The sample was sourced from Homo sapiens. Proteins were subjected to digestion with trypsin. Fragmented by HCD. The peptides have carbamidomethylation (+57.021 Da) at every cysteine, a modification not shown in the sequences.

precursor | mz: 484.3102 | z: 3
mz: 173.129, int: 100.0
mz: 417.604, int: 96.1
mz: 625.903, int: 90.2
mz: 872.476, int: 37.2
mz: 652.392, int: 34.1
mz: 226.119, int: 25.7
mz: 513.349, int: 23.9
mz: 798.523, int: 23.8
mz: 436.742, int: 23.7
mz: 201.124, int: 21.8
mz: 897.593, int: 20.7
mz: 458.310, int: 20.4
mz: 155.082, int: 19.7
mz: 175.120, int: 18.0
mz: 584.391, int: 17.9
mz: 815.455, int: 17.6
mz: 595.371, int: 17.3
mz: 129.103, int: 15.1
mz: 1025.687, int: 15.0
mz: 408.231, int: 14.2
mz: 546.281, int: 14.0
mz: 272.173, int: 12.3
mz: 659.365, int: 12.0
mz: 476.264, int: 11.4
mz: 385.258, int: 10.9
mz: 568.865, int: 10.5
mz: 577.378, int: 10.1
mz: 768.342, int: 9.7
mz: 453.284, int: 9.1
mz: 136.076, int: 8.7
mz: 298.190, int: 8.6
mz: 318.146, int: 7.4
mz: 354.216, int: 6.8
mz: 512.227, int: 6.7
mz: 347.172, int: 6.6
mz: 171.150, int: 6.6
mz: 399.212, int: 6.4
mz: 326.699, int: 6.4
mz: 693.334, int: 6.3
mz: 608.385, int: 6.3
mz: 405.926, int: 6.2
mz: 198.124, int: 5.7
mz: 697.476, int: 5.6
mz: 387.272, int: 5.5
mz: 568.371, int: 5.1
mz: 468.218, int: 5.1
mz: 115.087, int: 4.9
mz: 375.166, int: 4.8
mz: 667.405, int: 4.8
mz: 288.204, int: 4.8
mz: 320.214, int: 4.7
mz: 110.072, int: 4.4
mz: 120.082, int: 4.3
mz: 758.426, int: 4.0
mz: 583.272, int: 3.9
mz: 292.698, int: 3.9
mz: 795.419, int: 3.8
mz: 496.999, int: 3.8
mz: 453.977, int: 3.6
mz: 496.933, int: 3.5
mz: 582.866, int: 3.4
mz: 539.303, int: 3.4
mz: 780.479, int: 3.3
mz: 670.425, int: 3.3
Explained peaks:
a2: 173.129
y1: 175.120
int(PQ-CO): 198.124
b2: 201.124
int(PQ): 226.119
y2: 272.173
y5^2+: 292.698
int(PQK): 354.216
y3: 385.258
y11^3+: 417.604
int(VPQK): 453.284
y4: 513.349
y10-H2O^2+: 568.371
y10-NH3^2+: 568.865
y10^2+: 577.378
y5: 584.391
y11^2+: 625.903
y6: 697.476
y7: 798.523
y8: 897.593
y9: 1025.687
Potential peptides:
#1 TVPQKVTIAKIPR (0.99)
Modifications: none
Error: +3.9 ppm
Explained intensity: 57%
Protein match: Density-regulated protein (DENR, O43583)
Location: 110-122
Species: Homo sapiens
Neutral mass: 1449.909 Da
Residues whose order the peaks leave open: T1-V2